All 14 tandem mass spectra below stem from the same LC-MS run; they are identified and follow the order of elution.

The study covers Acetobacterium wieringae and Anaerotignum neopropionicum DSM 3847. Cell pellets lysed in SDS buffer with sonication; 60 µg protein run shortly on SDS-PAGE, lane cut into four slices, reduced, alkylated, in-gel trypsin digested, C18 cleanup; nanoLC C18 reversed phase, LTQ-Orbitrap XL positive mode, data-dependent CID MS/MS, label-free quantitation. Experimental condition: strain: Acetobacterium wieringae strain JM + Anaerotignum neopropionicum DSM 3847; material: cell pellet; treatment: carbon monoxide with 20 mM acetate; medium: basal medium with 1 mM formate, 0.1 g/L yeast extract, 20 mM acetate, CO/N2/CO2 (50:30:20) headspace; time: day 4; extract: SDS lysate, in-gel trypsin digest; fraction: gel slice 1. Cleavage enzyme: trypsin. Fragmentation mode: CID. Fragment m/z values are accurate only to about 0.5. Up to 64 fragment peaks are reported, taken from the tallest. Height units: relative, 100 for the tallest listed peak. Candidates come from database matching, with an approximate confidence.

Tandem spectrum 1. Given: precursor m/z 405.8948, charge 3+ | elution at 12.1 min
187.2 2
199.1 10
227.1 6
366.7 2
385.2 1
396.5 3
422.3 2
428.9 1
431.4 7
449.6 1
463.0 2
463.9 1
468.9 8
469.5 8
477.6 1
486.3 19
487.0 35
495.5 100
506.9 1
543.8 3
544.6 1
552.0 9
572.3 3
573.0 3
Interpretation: LIQETDVNKR (probable, 90%)
Matched peaks:
  495.5 y8²⁺
  486.3 y8-H2O²⁺
  199.1 a2
  552.0 y9²⁺
  431.4 y7²⁺
  227.1 b2
  422.3 y7-H2O²⁺
  366.7 y6²⁺

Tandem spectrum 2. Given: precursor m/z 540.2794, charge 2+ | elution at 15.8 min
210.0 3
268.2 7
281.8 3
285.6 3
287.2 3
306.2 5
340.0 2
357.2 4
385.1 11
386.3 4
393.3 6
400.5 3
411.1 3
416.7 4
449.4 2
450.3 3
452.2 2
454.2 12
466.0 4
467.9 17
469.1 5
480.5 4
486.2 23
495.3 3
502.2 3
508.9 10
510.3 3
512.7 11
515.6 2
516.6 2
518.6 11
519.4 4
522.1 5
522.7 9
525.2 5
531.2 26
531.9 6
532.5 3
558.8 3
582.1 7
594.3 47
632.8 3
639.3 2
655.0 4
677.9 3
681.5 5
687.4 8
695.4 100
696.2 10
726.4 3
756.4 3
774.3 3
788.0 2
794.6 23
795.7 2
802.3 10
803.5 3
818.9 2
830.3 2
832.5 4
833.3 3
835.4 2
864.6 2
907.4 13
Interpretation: ATLVTGGSSMR (secure, 99%)
Matched peaks:
  695.4 y7
  594.3 y6
  531.2 precursor-H2O²⁺
  486.2 b5
  794.6 y8
  907.4 y9
  454.2 y9²⁺
  385.1 b4
  696.2 y7 13C
  687.4 b8
  268.2 b3-H2O
  393.3 y3
  306.2 y2
  480.5 y4
  357.2 a4
  756.4 b9-H2O
  774.3 b9
  795.7 y8 13C

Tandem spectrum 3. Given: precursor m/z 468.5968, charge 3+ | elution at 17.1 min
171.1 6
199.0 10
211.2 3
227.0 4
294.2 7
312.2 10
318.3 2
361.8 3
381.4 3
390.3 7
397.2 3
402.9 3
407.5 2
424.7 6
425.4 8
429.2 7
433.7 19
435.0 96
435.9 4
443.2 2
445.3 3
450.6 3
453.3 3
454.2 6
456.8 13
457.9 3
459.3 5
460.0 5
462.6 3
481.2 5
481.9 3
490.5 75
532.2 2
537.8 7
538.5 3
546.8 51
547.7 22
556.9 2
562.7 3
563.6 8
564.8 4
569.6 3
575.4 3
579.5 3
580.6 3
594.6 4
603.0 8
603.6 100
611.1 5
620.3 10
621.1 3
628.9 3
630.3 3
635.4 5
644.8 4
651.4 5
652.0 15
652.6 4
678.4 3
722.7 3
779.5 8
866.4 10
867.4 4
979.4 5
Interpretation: TPLIISGSGDKSTK (secure, 99%)
Matched peaks:
  603.6 y12²⁺
  435.0 y13³⁺
  490.5 y10²⁺
  546.8 y11²⁺
  433.7 y9²⁺
  652.0 y13²⁺
  620.3 b13-H2O²⁺
  312.2 b3
  199.0 b2
  866.4 y9
  779.5 y8
  390.3 y8²⁺
  171.1 a2
  979.4 y10
  635.4 y6
  867.4 y9 13C
  361.8 y7²⁺
  445.3 y4-H2O

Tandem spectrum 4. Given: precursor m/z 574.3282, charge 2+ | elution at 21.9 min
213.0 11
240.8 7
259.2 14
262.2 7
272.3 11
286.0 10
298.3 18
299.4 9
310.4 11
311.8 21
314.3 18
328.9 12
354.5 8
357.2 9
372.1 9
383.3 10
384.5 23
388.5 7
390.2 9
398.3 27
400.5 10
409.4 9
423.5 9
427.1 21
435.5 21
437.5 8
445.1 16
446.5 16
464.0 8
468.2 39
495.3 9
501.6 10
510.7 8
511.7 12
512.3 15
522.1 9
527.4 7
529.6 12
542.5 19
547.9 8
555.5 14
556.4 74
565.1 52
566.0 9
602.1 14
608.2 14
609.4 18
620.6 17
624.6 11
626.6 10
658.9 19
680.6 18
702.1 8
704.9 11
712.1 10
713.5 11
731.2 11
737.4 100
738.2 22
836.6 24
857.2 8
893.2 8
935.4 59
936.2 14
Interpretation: LVVVGASSYPR (secure, 99%)
Matched peaks:
  737.4 y7
  935.4 y9
  565.1 precursor-H2O²⁺
  468.2 b5 or y9²⁺
  836.6 y8
  609.4 y5
  936.2 y9 13C
  272.3 y2
  713.5 b8
  213.0 b2
  383.3 a4
  626.6 b7
  522.1 y4

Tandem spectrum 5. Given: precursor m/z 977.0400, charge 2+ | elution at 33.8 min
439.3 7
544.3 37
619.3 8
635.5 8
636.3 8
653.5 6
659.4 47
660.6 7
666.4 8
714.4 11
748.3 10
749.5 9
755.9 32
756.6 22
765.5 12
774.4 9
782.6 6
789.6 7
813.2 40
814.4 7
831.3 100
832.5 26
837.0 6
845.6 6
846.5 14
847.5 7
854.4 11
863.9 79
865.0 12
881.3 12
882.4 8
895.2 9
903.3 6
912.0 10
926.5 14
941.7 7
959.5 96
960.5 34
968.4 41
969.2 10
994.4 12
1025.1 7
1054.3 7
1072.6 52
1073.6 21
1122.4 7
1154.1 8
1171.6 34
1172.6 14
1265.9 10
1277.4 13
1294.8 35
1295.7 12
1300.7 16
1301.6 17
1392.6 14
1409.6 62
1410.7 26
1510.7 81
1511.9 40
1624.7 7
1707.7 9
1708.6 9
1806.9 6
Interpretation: NLTNPIEVIKGDDGQIVK (secure, 99%)
Matched peaks:
  831.3 y8
  959.5 y9
  1510.7 y14
  863.9 y16²⁺
  1409.6 b13
  1072.6 y10
  659.4 y6
  968.4 precursor-H2O²⁺
  813.2 y15²⁺
  1511.9 y14 13C
  544.3 y5
  1294.8 b12
  960.5 y9 13C
  1171.6 y11
  755.9 y14²⁺
  1410.7 b13 13C
  832.5 y8 13C
  1073.6 y10 13C
  1300.7 y12
  1172.6 y11 13C
  1392.6 b13-NH3
  765.5 b7-NH3
  994.4 b9
  881.3 b8
  1295.7 b12 13C
  854.4 b16²⁺ or y16-H2O²⁺
  774.4 y7
  1707.7 b16
  1708.6 b16 13C
  636.3 b6-NH3
  882.4 b8 13C
  660.6 y6 13C
  1624.7 y15
  653.5 b6
  1806.9 b17

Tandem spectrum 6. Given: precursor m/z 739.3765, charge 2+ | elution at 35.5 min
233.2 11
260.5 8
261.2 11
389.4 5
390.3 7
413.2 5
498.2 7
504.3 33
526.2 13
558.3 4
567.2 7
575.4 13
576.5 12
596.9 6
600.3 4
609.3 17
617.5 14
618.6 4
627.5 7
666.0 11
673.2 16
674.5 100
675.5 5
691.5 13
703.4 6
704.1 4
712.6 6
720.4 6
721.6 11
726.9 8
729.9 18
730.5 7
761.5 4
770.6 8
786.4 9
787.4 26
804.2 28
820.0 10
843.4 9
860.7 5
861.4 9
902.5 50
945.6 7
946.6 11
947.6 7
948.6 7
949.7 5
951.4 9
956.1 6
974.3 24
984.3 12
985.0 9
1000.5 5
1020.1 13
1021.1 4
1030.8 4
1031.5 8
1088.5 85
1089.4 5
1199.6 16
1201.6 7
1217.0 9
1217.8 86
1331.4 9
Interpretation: FLEGEDIGIDELK (secure, 99%)
Matched peaks:
  674.5 y6
  1217.8 y11
  1088.5 y10
  902.5 y8
  504.3 y4
  804.2 b7
  787.4 y7
  974.3 b9
  609.3 y11²⁺
  673.2 b6-H2O
  1199.6 y11-H2O
  617.5 y5
  691.5 b6
  666.0 y12²⁺
  261.2 b2
  233.2 a2
  843.4 b8-H2O
  1331.4 b12
  786.4 b7-H2O
  861.4 b8
  1031.5 y9
  390.3 b3
  730.5 precursor-H2O²⁺
  675.5 y6 13C
  389.4 y3
  618.6 y5 13C
  558.3 b5-H2O

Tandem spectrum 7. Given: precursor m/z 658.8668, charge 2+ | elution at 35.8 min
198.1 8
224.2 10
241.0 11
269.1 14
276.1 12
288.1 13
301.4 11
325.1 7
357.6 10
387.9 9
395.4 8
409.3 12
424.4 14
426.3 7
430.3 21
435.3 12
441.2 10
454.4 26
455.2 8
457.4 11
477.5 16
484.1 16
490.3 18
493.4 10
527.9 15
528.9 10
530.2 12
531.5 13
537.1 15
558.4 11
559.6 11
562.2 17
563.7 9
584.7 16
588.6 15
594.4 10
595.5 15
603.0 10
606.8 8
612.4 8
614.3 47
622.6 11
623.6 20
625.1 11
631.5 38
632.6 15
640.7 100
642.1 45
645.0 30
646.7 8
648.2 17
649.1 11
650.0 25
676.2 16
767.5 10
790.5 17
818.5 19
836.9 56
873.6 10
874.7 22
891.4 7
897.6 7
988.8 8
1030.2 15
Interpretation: LTDLDQPFVLR (probable, 90%)
Matched peaks:
  631.5 y5
  650.0 precursor-H2O²⁺
  874.7 y7
  632.6 y5 13C
  288.1 y2
  558.4 b5
  426.3 b4-NH3

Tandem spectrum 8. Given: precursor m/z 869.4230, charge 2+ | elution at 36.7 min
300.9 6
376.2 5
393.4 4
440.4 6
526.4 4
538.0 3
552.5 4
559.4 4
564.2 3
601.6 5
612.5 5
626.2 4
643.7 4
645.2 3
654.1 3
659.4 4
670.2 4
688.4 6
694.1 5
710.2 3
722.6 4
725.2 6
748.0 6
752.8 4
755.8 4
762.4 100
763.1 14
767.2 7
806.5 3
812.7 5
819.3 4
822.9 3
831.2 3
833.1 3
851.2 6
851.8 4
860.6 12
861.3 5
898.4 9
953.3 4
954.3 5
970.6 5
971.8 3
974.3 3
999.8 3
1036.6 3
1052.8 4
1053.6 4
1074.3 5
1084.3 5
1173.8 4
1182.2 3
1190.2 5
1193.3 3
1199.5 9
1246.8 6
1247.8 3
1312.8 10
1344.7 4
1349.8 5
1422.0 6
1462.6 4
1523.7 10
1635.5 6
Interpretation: LTPNLDADMSQYLEK (secure, 99%)
Matched peaks:
  762.4 y13²⁺
  860.6 precursor-H2O²⁺
  1523.7 y13
  1312.8 y11
  898.4 y7
  1199.5 y10
  767.2 y6
  725.2 b7
  954.3 b9-NH3
  1349.8 b12
  1462.6 b13
  953.3 b9-H2O
  626.2 a6

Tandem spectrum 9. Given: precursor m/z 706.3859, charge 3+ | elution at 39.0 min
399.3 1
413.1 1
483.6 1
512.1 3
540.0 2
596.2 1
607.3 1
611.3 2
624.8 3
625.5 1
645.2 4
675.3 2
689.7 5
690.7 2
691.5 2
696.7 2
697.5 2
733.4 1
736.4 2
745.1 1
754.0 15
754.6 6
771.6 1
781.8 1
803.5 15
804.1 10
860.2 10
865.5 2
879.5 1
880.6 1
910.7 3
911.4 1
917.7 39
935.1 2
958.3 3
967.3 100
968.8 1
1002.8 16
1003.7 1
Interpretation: IAVDLVEEGLITKEEALM[Oxidation]K (secure, 99%)
Matched peaks:
  967.3 y17²⁺
  917.7 y16²⁺
  1002.8 y18²⁺
  803.5 y14²⁺
  754.0 y13²⁺
  860.2 y15²⁺
  689.7 y12²⁺
  645.2 y17³⁺
  624.8 y11²⁺
  736.4 y6

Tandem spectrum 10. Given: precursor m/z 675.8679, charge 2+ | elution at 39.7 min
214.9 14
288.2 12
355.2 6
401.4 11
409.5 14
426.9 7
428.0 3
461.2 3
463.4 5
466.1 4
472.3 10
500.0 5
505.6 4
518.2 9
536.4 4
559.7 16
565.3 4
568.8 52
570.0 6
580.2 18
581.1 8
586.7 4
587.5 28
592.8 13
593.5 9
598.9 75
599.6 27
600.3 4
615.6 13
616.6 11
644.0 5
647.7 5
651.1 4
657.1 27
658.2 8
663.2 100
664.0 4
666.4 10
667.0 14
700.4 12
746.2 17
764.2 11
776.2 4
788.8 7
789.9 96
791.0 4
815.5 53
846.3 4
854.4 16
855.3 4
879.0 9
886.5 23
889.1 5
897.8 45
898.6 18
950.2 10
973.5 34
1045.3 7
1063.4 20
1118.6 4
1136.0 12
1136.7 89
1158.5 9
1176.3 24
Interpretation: TIYSADLDALIR (secure, 99%)
Matched peaks:
  1136.7 y10
  815.5 y7
  568.8 y10²⁺
  973.5 y9
  587.5 y5
  886.5 y8
  1063.4 b10
  746.2 b7-H2O
  667.0 precursor-H2O²⁺
  214.9 b2
  700.4 y6
  288.2 y2
  764.2 b7
  401.4 y3
  472.3 y4
  950.2 b9
  1158.5 b11-H2O
  518.2 b5-H2O
  1118.6 y10-H2O
  536.4 b5
  651.1 b6

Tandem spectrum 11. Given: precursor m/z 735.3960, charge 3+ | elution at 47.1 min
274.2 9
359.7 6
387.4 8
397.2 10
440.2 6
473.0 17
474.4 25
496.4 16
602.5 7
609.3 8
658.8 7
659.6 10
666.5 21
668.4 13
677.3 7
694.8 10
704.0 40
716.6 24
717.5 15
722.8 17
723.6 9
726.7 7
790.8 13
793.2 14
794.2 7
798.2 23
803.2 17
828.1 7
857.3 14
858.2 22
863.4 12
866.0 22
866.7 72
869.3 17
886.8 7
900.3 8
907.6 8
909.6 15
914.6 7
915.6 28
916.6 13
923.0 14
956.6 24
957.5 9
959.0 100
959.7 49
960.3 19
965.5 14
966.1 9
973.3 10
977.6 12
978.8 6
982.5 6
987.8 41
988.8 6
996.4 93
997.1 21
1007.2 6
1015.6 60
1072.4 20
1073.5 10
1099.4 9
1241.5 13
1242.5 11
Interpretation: VLFLPDIATEQNFNQSLVR (secure, 99%)
Matched peaks:
  996.4 y17²⁺
  866.7 y15²⁺
  1015.6 b18²⁺
  704.0 y12²⁺
  798.2 b7
  866.0 b15²⁺
  960.3 y8-NH3
  473.0 b4
  869.3 b8
  909.6 b16²⁺
  923.0 y16²⁺
  668.4 y11²⁺
  977.6 y8
  863.4 y7
  966.1 b17²⁺
  274.2 y2
  1099.4 b10
  900.3 b16-H2O²⁺

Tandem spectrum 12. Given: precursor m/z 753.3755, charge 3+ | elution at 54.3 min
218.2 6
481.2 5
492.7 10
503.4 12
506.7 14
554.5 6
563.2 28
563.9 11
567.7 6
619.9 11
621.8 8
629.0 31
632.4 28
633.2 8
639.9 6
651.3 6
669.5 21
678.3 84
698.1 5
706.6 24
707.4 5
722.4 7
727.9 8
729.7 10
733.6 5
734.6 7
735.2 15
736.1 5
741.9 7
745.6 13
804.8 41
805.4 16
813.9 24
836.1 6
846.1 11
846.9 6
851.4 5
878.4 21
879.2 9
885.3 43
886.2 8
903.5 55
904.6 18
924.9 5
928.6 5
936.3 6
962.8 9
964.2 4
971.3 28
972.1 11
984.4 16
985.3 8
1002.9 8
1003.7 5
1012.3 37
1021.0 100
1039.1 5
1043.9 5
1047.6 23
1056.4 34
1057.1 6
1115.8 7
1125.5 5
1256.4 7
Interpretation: HDDLPESAFLMVGTIEDAVAK (secure, 99%)
Matched peaks:
  1021.0 b19²⁺
  678.3 b12²⁺
  903.5 y9
  804.8 b15-H2O²⁺
  1012.3 b9
  1056.4 b20²⁺
  629.0 b11²⁺
  563.2 b10²⁺
  971.3 b18²⁺
  632.4 y6
  813.9 b15²⁺
  1047.6 b20-H2O²⁺
  878.4 b16²⁺
  669.5 b12-H2O²⁺
  904.6 y9 13C
  506.7 b9²⁺
  745.6 y7
  503.4 y5
  619.9 b11-H2O²⁺
  492.7 y10-H2O²⁺
  1256.4 b11
  218.2 y2
  707.4 b6
  481.2 b4
  1125.5 b10

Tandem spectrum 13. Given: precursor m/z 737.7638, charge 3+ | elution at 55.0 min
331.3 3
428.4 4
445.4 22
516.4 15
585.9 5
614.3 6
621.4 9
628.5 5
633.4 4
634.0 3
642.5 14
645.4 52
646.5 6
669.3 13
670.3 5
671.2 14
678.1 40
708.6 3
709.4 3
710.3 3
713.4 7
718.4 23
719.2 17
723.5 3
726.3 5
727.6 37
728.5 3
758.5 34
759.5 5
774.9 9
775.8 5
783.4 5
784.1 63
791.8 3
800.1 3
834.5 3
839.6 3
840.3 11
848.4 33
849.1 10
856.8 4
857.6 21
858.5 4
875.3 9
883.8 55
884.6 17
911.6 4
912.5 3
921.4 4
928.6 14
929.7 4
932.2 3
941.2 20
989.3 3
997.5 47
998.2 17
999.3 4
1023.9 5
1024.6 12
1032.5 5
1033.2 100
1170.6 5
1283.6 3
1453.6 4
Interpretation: ITGVIDKINSEIAVLEANIAK (secure, 99%)
Matched peaks:
  1033.2 b20²⁺
  784.1 b15²⁺
  883.8 b17²⁺
  645.4 y6
  997.5 b19²⁺
  678.1 b13²⁺
  727.6 b14²⁺ or b7
  758.5 y7
  848.4 b16²⁺
  718.4 b14-H2O²⁺
  445.4 y4
  857.6 y8
  941.2 b18²⁺
  516.4 y5
  642.5 b12²⁺
  928.6 y9
  669.3 b13-H2O²⁺ or b13-NH3²⁺
  875.3 b17-H2O²⁺
  774.9 b15-H2O²⁺
  646.5 y6 13C
  628.5 y6-NH3
  759.5 y7 13C
  858.5 y8 13C
  921.4 y17²⁺
  929.7 y9 13C
  911.6 y9-NH3
  428.4 y4-NH3
  1283.6 b12
  932.2 b18-H2O²⁺
  331.3 y3

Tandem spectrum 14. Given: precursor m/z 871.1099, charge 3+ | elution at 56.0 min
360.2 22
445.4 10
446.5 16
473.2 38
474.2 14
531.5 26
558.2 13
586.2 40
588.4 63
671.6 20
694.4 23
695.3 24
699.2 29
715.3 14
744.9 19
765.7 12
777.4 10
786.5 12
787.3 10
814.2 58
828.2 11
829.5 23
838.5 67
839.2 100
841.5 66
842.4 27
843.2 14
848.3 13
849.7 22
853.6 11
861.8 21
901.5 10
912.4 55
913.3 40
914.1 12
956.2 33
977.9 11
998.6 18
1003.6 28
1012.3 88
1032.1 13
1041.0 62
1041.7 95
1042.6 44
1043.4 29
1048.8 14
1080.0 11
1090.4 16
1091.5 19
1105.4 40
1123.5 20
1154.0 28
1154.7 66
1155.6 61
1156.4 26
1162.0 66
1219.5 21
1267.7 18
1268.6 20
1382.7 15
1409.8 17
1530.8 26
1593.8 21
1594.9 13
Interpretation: EAANKFYDALPAVVEEYLGEINR (probable, 90%)
Matched peaks:
  1012.3 b18²⁺
  1162.0 b21²⁺
  588.4 y5
  1041.0 b19²⁺
  956.2 b17²⁺
  1003.6 b18-H2O²⁺
  531.5 y4
  1219.5 b22²⁺
  1123.5 b10
  744.9 y13²⁺
  1032.1 b19-H2O²⁺
  828.2 y22³⁺ or y15-H2O²⁺